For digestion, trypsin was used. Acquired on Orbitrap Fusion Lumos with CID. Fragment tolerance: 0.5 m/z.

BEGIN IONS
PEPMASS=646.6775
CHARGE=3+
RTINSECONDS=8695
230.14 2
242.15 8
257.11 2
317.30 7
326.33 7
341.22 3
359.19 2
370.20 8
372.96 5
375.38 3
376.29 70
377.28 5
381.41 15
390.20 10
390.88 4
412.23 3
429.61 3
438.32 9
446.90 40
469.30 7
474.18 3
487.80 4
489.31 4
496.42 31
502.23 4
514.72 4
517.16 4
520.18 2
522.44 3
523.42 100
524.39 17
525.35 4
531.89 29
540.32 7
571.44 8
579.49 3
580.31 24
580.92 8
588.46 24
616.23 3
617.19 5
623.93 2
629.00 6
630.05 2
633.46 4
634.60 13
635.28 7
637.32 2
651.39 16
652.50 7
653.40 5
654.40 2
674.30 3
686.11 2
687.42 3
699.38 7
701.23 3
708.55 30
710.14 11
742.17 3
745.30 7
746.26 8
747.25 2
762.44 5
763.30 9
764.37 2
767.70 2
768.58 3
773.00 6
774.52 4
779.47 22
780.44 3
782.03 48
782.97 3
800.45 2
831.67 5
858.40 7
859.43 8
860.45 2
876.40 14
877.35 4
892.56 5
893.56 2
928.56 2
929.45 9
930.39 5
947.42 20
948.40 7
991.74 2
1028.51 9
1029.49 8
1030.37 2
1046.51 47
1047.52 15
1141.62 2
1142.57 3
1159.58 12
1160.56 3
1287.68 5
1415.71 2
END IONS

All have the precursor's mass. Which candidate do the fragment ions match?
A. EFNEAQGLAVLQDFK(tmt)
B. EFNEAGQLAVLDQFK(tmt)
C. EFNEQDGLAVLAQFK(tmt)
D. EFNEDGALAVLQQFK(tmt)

Option D.

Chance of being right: 99%
Identified fragments:
523.42	y2
376.29	y1
782.03	b14^2
1046.51	b10
446.90	y5^2
496.42	y6^2
708.55	b13^2
531.89	y7^2
588.46	y8^2
580.31	b11^2
779.47	y4
947.42	b9
524.39	y2 13C
651.39	y3
1047.52	b10 13C
876.40	b8
1159.58	b11
710.14	y11^2
390.20	y4^2
763.30	b7
1028.51	b10-H2O
929.45	b9-H2O
746.26	b7-NH3
745.30	b7-H2O
858.40	b8-H2O
635.28	b5
948.40	b9 13C
762.44	y4-NH3
892.56	y5
617.19	b5-H2O
377.28	y1 13C
831.67	y13^2
1287.68	b12
877.35	b8 13C
774.52	y12^2
502.23	b4-H2O
474.18	b9^2
780.44	y4 13C
1160.56	b11 13C
674.30	b6-H2O
1142.57	b11-NH3
764.37	b7 13C
520.18	b4
1415.71	b13
991.74	y6
623.93	y9^2
747.25	b7-NH3 13C
893.56	y5 13C